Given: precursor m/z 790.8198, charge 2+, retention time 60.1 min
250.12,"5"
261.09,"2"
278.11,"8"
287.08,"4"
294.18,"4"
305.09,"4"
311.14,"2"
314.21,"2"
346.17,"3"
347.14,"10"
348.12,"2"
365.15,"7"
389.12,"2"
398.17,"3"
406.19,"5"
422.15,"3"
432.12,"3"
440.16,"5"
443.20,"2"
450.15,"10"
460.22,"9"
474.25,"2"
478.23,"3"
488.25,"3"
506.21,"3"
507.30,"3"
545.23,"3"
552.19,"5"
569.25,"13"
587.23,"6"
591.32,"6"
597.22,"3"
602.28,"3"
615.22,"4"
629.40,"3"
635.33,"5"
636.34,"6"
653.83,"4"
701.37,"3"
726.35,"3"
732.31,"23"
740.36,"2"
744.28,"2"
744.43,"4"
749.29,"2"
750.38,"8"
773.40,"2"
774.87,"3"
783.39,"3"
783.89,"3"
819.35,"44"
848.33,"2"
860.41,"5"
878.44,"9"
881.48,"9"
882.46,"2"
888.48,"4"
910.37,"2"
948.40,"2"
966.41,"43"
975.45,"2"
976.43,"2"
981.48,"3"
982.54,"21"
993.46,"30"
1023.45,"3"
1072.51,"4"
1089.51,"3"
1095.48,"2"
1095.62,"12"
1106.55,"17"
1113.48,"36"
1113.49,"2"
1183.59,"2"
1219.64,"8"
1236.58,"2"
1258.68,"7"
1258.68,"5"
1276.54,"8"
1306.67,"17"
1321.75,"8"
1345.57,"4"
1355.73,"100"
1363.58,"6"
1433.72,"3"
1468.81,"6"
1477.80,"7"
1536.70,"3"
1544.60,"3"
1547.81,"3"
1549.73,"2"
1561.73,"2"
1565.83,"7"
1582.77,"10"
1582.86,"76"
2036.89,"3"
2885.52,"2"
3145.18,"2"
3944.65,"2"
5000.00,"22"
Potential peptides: {"GC(cam)SYFFSYYAC(cam)R": "very strong"}
Elemental formula: C72H93N17O20S2
Precursor error: +1.7 ppm
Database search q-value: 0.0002
Neutral mass: 1579.625 Da
Residues the ladder does not order: G1-C2, A10-R12
Peak labels: 287.08 is b3-H2O; 305.09 is b3; 398.17 is int. SYF; 406.19 is y3; 450.15 is b4-H2O; 569.25 is y4; 587.23 is a5; 597.22 is b5-H2O; 615.22 is b5; 732.31 is y5; 744.28 is b6-H2O; 819.35 is y6; 948.40 is y7-H2O; 966.41 is y7; 1095.48 is y8-H2O; 1113.48 is y8; 1276.54 is y9; 1345.57 is y10-H2O; 1363.58 is y10

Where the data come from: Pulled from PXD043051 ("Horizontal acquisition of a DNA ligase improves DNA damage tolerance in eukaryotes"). The sample was obtained from Adineta vaga. Sample details: material: whole animal soluble protein extract. The digesting enzyme was trypsin. Recorded on timsTOF Pro.